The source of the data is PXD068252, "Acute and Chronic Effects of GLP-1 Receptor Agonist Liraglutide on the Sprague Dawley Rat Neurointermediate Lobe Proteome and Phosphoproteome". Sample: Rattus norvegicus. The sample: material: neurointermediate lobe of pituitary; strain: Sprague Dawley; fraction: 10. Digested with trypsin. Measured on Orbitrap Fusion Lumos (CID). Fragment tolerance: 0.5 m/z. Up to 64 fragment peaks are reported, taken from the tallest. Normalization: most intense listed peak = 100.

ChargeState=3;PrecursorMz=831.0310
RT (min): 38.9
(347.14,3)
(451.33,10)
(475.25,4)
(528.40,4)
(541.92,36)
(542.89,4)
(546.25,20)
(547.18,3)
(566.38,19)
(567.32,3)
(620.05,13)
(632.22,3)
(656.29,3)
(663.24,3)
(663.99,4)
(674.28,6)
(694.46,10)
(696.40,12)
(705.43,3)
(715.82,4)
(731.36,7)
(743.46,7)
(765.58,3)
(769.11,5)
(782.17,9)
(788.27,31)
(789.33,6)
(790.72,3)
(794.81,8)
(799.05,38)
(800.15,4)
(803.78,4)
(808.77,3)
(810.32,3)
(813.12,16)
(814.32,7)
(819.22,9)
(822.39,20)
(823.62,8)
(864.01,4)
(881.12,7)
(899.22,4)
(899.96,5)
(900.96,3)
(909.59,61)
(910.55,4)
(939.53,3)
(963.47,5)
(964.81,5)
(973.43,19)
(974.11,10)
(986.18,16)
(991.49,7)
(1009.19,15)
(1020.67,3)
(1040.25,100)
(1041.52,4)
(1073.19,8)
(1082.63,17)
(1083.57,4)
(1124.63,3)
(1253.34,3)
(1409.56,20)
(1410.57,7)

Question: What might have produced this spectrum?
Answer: [Acetyl]-SGC[Carbamidomethyl]QAQGDC[Carbamidomethyl]C[Carbamidomethyl]SRPYGAQDK[TMTpro], secure

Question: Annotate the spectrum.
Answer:
909.59 → y13++
541.92 → y7++
788.27 → y18+++
822.39 → y5
1409.56 → b12
546.25 → b5
973.43 → y14++
566.38 → y2
1082.63 → y7
1009.19 → y15++
620.05 → y8++
696.40 → b12-H2O++
451.33 → y1
694.46 → y3
782.17 → y18-H2O+++
1073.19 → y16++
743.46 → y10++
881.12 → y12++
1410.57 → b12 M+1
731.36 → b7
674.28 → b6
963.47 → b17++
864.01 → b15++
1083.57 → y7 M+1
475.25 → b4
705.43 → b12++
1253.34 → b11
567.32 → y2 M+1
547.18 → b5 M+1
347.14 → b3
765.58 → y4
656.29 → b6-H2O

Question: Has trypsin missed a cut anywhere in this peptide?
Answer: None were missed.

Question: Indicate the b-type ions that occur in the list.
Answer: b3, b4, b5, b6, b7, b11, b12, b15 and b17.